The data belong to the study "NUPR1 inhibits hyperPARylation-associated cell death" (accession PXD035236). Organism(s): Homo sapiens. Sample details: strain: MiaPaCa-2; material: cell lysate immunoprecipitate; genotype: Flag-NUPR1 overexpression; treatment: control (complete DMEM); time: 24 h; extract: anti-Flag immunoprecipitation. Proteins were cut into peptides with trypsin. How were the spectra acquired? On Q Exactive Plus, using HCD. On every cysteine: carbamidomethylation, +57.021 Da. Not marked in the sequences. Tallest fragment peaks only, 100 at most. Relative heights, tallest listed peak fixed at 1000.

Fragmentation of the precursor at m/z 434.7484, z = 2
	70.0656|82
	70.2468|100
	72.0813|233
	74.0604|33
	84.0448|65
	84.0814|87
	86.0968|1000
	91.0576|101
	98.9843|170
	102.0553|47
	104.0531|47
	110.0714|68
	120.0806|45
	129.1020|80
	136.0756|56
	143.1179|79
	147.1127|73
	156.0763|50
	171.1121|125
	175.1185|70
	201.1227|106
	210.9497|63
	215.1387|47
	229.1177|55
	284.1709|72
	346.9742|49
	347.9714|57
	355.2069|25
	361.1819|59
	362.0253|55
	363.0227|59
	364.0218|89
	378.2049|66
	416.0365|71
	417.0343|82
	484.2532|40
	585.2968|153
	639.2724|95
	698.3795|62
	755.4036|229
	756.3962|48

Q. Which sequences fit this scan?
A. LGLTEAHK (99%)

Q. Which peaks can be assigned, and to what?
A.
74.0604,imm(T)
84.0448,imm(E-H2O)
84.0814,imm(K-NH3)
86.0968,imm(L/I)
102.0553,imm(E)
110.0714,imm(H)
129.1020,y1-H2O
143.1179,a2
147.1127,y1
171.1121,b2
215.1387,internal-LT
284.1709,y2
355.2069,y3
378.2049,y7++
484.2532,y4
585.2968,y5
698.3795,y6
755.4036,y7

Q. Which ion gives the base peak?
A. mz=86.0968; ion=imm(L/I); description=the immonium ion of leucine or isoleucine

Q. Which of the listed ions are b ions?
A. b2.